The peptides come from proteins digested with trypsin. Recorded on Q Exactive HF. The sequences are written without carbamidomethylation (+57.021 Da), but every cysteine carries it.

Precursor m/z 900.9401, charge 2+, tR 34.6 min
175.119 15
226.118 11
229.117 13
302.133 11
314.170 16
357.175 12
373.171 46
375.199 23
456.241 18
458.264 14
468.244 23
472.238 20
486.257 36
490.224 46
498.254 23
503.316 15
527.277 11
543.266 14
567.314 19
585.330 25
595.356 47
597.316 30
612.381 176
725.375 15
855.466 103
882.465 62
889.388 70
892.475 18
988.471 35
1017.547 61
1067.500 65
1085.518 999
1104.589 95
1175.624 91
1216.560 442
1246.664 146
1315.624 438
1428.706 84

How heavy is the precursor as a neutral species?
1799.866 Da, which is the difference m/z − 1.00728 multiplied by 2.

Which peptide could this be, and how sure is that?
ATAEIVMPVGNLDDEAR (0.99)

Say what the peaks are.
y1 175.119, b3-H2O 226.118, internal-TAE 302.133, internal-AEI 314.170, b4 373.171, y3 375.199, b5-H2O 468.244, b5 486.257, y4 490.224, y10 2+ 543.266, b6-H2O 567.314, b6 585.330, y8 889.388, y9 988.471, y10-H2O 1067.500, y10 1085.518, y11 1216.560, y12 1315.624, y13 1428.706
Further peaks fit a co-eluting peptide: VEVAGVAASGASAEVTAALK (2+, m/z 900.99): b2 229.117, b5 456.241, y5 503.316, y12 1104.589, y13 1175.624, y14 1246.664